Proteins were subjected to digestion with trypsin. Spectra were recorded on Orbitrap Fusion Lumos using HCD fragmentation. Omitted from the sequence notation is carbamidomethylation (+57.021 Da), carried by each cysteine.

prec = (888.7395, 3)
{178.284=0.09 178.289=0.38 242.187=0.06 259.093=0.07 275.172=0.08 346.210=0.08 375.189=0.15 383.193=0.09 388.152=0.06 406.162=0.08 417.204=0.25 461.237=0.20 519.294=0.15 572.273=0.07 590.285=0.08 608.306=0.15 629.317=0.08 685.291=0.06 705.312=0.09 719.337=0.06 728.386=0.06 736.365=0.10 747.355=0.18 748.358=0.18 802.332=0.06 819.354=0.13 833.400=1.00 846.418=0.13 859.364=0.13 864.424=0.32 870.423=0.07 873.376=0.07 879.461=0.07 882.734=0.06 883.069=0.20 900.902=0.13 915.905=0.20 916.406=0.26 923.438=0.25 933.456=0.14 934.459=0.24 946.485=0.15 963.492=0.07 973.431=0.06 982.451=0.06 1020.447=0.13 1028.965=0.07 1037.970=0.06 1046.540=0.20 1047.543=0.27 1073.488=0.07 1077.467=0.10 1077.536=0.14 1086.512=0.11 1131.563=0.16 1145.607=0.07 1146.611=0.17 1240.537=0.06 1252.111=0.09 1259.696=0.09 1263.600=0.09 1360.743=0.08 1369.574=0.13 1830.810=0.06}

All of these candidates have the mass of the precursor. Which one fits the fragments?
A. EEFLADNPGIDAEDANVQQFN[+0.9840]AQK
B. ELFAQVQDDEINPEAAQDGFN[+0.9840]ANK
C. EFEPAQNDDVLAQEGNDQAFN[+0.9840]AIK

A - EEFLADNPGIDAEDANVQQFN[+0.9840]AQK. For the b and y ions, the match counts are 20 for A, 1 for B and 1 for C.

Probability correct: 99%
Fragment ions: 275.17 y2; 346.21 y3; 461.24 y4; 608.31 y5; 736.37 y6; 864.42 y7; 963.49 y8; 1077.54 y9; 1263.60 y11; 923.44 y17^2; 1037.97 y19^2; 1073.49 y20^2; 259.09 b2; 406.16 b3; 590.29 b5; 705.31 b6; 819.35 b7; 916.41 b8; 973.43 b9; 1086.51 b10; 719.34 y6-17; 1028.97 y19-18^2; 388.15 b3-18; 572.27 b5-18; 802.33 b7-17; 882.73 parent-18^3; 883.07 parent-17^3; 383.19 int PGID